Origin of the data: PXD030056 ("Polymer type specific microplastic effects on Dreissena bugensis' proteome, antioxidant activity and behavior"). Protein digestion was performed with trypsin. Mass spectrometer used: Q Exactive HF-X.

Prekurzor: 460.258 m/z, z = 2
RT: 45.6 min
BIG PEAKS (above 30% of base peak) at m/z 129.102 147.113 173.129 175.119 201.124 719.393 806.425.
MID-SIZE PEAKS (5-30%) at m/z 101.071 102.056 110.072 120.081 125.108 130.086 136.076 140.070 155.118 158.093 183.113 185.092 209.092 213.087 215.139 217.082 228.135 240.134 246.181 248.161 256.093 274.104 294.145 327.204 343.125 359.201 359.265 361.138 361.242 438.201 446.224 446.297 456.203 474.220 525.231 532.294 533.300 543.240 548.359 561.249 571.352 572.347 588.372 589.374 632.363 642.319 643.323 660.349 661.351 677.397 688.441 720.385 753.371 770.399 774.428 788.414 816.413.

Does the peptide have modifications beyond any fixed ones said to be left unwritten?
No, none to report.

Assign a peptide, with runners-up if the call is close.
LSSGESLVK (confident)

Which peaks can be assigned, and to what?
102.056 [immonium E], 129.102 [y1-H2O], 130.086 [y1-NH3], 147.113 [y1], 173.129 [a2], 183.113 [b2-H2O], 201.124 [b2], 215.139 [y4-NH3++], 217.082 [int(ES)], 246.181 [y2], 256.093 [int(SGE-H2O)], 274.104 [int(SGE)], 359.265 [y3], 361.138 [int(SSGE)], 446.224 [a5], 446.297 [y4], 474.220 [b5], 543.240 [b6-H2O], 561.249 [b6], 632.363 [y6], 719.393 [y7], 788.414 [y8-H2O], 806.425 [y8]

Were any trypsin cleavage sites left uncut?
No, none.